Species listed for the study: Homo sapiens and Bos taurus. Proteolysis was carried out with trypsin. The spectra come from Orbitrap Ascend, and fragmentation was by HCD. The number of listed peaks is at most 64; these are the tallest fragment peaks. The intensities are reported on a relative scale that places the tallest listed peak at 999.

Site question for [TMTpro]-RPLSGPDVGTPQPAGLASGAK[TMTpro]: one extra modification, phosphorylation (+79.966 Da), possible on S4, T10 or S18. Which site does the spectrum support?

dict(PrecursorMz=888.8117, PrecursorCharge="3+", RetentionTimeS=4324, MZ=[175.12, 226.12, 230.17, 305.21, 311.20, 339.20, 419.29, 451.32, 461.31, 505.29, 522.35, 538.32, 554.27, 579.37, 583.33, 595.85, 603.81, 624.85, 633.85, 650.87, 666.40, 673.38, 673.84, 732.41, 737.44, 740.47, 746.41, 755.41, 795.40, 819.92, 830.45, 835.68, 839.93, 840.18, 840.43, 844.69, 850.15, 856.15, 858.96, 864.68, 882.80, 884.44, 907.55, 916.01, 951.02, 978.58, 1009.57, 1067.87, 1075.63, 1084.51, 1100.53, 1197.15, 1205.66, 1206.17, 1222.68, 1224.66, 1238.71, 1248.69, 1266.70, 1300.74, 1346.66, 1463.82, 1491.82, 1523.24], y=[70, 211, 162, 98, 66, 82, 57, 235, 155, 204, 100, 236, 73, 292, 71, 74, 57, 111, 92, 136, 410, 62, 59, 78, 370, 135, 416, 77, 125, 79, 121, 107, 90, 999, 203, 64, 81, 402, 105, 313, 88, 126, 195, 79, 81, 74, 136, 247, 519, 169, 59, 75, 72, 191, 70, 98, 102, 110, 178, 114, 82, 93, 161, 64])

The peptide is [TMTpro]-RPLS[Phospho]GPDVGTPQPAGLASGAK[TMTpro], with the modification on S4. S4, not T10, is consistent with b7++ at 554.27 and b8++ at 603.81. Agreement with y4 at 666.40, y5 at 737.44 and y9 at 1075.63 is found for S4 but not for S18.

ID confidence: very high
Labelled peaks: {"451.32": "y1", "522.35": "y2", "579.37": "y3", "666.40": "y4", "737.44": "y5", "907.55": "y7", "978.58": "y8", "1075.63": "y9", "538.32": "y9++", "1300.74": "y11", "650.87": "y11++", "461.31": "b1", "554.27": "b7++", "603.81": "b8++", "795.40": "b12++", "740.47": "b4-H3PO4", "1009.57": "b7-H3PO4", "505.29": "b7-H3PO4++", "583.33": "b9-H3PO4++", "1266.70": "b10-H3PO4", "1346.66": "b10-H2O", "633.85": "b10-H3PO4++", "673.84": "b10-H2O++", "1491.82": "b12-H3PO4", "746.41": "b12-H3PO4++", "830.45": "b14-H3PO4++", "858.96": "b15-H3PO4++", "951.02": "b17-H3PO4++", "856.15": "parent-H3PO4+++", "882.80": "parent-H2O+++", "226.12": "int PQ", "339.20": "int PAGL", "305.21": "cleaved tag"}